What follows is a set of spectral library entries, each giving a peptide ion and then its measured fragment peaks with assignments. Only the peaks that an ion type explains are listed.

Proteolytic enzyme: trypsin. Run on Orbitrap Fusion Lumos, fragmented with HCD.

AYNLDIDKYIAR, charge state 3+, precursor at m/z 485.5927
136.0763 100 Imm-Y
175.1197 13 y(1)
200.1401 32 int. NL-CO
201.1242 27 int. LD-CO
207.1137 91 a(2)
228.1353 19 int. NL
229.1192 11 int. LD
235.1088 11 b(2)
246.1572 9 y(2)
278.1149 9 int. YN
343.1628 9 int. NLD
359.2419 10 y(3)
439.7606 9 y(7) 2+
497.2743 19 y(8) 2+
522.3060 22 y(4)
553.8163 21 y(9) 2+
602.3253 14 y(10)-NH3 2+
610.8381 55 y(10) 2+
650.4013 16 y(5)
683.8569 5 y(11)-NH3 2+
692.3701 15 y(11) 2+
765.4285 24 y(6)
878.5123 14 y(7)
993.5399 30 y(8)
Match probability: 99%

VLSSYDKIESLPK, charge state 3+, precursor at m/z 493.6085
129.1028 43 y(1)-H2O
130.0868 11 y(1)-NH3
136.0763 62 Imm-Y
147.1134 26 y(1)
185.1655 96 a(2)
201.1241 27 int. LS
213.1606 26 b(2)
226.1559 12 y(2)-H2O
244.1666 80 y(2)
546.8028 13 y(9) 2+
573.3271 12 y(5)
590.3188 18 y(10) 2+
633.8350 100 y(11) 2+
686.4106 13 y(6)
690.3777 29 y(12) 2+
929.5331 11 y(8)
Match probability: 99%

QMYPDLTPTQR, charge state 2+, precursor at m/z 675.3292
101.0714 17 a(1)
136.0763 100 Imm-Y
175.1197 24 y(1)
232.1125 18 a(2)
242.0968 22 b(2)-H2O
260.1075 28 b(2)
326.1726 21 int. PDL
423.1717 20 b(3)
464.2509 14 y(8) 2+
501.2803 29 y(4)
602.3284 19 y(5)
666.3264 17 precursor-H2O 2+
715.4125 28 y(6)
830.4393 14 y(7)
927.4925 75 y(8)
1090.5558 16 y(9)
Match probability: 99%

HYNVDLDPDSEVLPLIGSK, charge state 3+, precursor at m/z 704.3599
110.0716 7 Imm-H
129.1026 14 y(1)-H2O
136.0761 18 Imm-Y
147.1132 9 y(1)
183.1497 8 int. LP-CO
199.0719 6 int. SE-H2O
201.1238 6 int. DL-CO
211.1447 7 int. LP
213.0876 33 int. DP
217.0826 8 int. SE
229.1190 8 int. DL
282.1094 13 int. PDS-H2O
291.1673 18 y(3)
300.1200 11 int. PDS
301.1303 13 b(2)
307.6982 7 y(6) 2+
404.2520 11 y(4)
429.1632 9 int. PDSE
514.2425 12 b(4)
614.3889 85 y(6)
618.8470 9 y(12)-H2O 2+
627.8525 21 y(12) 2+
629.2698 23 b(5)
634.2671 6 b(11)-H2O 2+
727.4730 56 y(7)
742.3538 19 b(6)
826.5414 37 y(8)
857.3804 100 b(7)
955.5831 12 y(9)
1042.6161 17 y(10)
1069.4626 12 b(9)
1138.4802 7 b(10)-H2O
1157.6421 7 y(11)
1285.5348 16 b(11)
Match probability: 99%